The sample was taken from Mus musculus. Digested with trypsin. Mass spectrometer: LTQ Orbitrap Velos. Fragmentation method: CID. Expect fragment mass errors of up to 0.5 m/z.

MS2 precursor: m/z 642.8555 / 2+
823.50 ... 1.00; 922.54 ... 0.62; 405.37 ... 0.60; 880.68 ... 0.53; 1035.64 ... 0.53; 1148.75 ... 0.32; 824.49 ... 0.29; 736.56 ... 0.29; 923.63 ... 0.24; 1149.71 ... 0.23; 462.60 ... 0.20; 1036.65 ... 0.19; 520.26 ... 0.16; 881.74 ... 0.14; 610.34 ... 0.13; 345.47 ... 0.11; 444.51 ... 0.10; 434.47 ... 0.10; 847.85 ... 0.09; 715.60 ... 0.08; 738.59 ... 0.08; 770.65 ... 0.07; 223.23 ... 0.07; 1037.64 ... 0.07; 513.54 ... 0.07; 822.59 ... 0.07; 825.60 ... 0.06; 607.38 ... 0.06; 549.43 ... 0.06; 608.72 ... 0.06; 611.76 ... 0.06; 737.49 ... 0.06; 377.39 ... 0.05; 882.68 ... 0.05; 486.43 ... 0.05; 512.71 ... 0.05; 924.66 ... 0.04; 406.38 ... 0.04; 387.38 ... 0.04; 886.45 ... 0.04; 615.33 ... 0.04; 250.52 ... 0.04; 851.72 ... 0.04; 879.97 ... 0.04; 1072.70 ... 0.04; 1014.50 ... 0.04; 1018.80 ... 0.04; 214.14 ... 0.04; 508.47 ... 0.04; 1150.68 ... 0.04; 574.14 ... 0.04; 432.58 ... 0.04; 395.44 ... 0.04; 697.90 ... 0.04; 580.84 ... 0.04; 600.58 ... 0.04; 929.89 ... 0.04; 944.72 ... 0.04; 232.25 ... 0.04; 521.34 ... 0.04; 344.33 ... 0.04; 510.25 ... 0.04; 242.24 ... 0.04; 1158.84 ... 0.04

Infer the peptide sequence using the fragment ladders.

Precursor at m/z 642.8555 and 2+, hence neutral mass 1283.696 Da.

y series, C-terminal residue first, counted from water plus a proton (19.018):
y? 242.24: +223.22 = a gap that this step does not resolve
y? 405.37: +163.13 = Y
y? 520.26: +114.89 = D
y? 736.56: +216.30 = possibly D + T, or E + S
y? 823.50: +86.94 = S
y? 922.54: +99.04 = V
y? 1035.64: +113.10 = L/I
y? 1148.75: +113.11 = L/I
What remains between the final y ion and the whole peptide (MH+)? 135.95 = a gap that this step does not resolve

b ions: N-terminus first, starting mass one proton (1.007):
b? 462.60: +461.59 = a gap that this step does not resolve
b? 549.43: +86.83 = S
b? 880.68: +331.25 = a gap that this step does not resolve
From the last b ion up to MH+ less water: 386.01 = a gap that this step does not resolve

These steps get as far as [gap 135.95]LLVS[gap 216.30]DY[gap 223.22], leaving the gaps open. Each L may be isoleucine.

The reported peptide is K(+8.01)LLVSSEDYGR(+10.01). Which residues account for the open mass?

135.95: K(+8.01), 136.109 by calculation
216.30: SE, 216.075 by calculation
223.22: GR(+10.01), 223.131 by calculation
Its calculated mass is 1283.684 Da, and the precursor gives 1283.696.

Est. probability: 0.99
Ions assigned:
| m/z | ion |
|---|---|
| 242.24 | y2 |
| 405.37 | y3 |
| 520.26 | y4 |
| 736.56 | y6 |
| 823.50 | y7 |
| 922.54 | y8 |
| 1035.64 | y9 |
| 1148.75 | y10 |
| 462.60 | b4 |
| 549.43 | b5 |
| 880.68 | b8 |
| 387.38 | y3-H2O |
| 232.25 | b2-H2O |
| 345.47 | b3-H2O |
| 444.51 | b4-H2O |
| 434.47 | a4 |
| 1072.70 | a10 |
| 406.38 | y3 iso1 |
| 521.34 | y4 iso1 |
| 737.49 | y6 iso1 |
| 824.49 | y7 iso1 |
| 881.74 | b8 iso1 |
| 923.63 | y8 iso1 |
| 1036.65 | y9 iso1 |
| 1149.71 | y10 iso1 |